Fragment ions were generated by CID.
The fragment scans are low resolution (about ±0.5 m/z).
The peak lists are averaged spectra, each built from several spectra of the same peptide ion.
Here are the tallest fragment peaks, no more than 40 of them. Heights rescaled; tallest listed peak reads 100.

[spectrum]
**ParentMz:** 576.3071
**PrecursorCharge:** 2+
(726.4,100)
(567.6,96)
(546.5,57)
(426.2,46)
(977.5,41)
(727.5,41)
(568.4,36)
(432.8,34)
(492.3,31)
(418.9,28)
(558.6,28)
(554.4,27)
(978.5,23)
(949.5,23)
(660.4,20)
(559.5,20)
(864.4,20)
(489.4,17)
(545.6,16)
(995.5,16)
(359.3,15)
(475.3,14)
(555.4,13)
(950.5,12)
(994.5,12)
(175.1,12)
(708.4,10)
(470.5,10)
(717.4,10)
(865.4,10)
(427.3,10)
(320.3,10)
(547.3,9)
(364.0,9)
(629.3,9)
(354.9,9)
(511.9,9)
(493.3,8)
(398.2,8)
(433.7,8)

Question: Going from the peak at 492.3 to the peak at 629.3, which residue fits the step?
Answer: The difference is 137.0, which corresponds to histidine (H), residue mass 137.1.

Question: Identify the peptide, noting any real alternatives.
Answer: Q(-17.03)TGRPHGFLR (prob. 0.99)

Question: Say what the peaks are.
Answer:
* 175.1 = y1
* 359.3 = b7^2+
* 364.0 = y6^2+
* 398.2 = a4
* 426.2 = b4
* 427.3 = b4 isotope
* 432.8 = b8^2+
* 470.5 = y8^2+
* 475.3 = y4-NH3
* 489.4 = b9^2+
* 492.3 = y4
* 493.3 = y4 isotope
* 511.9 = y9-H2O^2+
* 567.6 = precursor-H2O^2+
* 629.3 = y5
* 660.4 = b6
* 708.4 = y6-H2O
* 717.4 = b7
* 726.4 = y6
* 727.5 = y6 isotope
* 864.4 = b8
* 865.4 = b8 isotope
* 949.5 = a9
* 977.5 = b9
* 978.5 = b9 isotope

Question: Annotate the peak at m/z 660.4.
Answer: What appears at m/z 660.4 is b6, namely the first 6 residues (QTGRPH), charge 1+.

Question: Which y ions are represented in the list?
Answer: y1, y4, y5, y6 and y8.

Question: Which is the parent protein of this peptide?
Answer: Small ribosomal subunit protein uS14 (rpsN, P0AG59), residues 66 to 75.

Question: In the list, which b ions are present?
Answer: b4, b6, b7, b8 and b9.